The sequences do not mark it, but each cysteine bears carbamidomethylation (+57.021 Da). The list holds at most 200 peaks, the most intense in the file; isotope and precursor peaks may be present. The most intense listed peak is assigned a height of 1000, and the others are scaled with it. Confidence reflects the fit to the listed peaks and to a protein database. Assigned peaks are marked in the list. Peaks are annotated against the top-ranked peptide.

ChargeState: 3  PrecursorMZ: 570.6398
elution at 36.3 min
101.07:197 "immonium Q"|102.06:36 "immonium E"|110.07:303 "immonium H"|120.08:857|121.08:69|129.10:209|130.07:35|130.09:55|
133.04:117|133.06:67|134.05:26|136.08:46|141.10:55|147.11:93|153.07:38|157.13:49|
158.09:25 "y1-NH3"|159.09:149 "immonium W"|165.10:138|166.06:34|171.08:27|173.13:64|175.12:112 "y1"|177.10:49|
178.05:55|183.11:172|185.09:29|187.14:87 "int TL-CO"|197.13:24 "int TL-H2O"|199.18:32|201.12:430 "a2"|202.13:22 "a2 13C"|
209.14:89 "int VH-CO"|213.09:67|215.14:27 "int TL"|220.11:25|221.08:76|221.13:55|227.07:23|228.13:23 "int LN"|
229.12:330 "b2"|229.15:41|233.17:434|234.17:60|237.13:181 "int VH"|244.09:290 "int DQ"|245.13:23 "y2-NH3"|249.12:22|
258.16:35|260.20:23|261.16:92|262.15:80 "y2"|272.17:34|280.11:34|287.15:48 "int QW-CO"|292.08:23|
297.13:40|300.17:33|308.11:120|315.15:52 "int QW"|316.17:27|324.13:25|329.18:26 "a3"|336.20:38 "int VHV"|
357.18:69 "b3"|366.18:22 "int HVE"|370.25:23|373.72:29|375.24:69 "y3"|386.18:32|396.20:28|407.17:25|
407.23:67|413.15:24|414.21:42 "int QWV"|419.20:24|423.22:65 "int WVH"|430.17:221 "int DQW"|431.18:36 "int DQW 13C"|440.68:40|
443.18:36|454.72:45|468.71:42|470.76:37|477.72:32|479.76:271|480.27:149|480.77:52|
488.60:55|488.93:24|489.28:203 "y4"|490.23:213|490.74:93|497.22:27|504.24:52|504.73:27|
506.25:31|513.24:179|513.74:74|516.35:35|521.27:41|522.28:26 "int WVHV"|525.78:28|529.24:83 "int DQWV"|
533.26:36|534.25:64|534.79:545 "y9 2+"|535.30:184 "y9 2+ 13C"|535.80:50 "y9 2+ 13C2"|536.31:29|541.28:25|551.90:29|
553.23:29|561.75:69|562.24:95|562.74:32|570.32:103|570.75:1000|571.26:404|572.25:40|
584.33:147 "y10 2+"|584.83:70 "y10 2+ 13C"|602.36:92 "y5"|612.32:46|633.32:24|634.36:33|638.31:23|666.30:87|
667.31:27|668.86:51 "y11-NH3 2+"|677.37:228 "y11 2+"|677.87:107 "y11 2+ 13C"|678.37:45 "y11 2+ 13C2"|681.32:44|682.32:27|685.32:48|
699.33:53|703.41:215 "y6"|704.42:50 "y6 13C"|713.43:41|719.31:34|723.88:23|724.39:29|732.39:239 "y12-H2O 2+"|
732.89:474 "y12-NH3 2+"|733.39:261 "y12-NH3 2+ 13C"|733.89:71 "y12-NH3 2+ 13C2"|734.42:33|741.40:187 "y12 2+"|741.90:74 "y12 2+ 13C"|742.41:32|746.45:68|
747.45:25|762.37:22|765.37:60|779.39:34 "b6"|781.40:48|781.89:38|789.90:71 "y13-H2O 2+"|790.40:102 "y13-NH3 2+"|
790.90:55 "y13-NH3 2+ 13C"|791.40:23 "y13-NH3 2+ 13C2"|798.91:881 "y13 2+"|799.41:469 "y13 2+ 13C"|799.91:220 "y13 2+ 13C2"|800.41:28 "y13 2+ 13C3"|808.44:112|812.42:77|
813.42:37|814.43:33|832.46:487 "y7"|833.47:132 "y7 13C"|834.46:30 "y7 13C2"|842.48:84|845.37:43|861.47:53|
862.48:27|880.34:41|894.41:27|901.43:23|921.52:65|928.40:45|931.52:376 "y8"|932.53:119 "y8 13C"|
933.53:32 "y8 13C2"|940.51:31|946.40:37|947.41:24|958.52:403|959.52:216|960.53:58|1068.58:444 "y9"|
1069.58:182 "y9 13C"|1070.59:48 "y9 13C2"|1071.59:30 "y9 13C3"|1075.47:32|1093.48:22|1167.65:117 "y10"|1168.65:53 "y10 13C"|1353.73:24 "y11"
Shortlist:
- IDQWVHVETLNLSR	0.99
Modified residues: none
Elemental formula: C76H120N22O23
Theoretical neutral mass: 1708.8897 Da
Cleavages seen: 13 of 13
Protein: Protein flightless-1 homolog (FLII, Q13045)
Protein's organism: Homo sapiens
Observed mass: 1708.898 Da

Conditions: The sample is from Homo sapiens. Sample conditions: strain: HUVEC; material: endothelial cell lysate immunoprecipitate; treatment: VEGF; time: 60 min; method: nanoLC-MS/MS Q Exactive, label-free DDA. Fragmentation was done with HCD.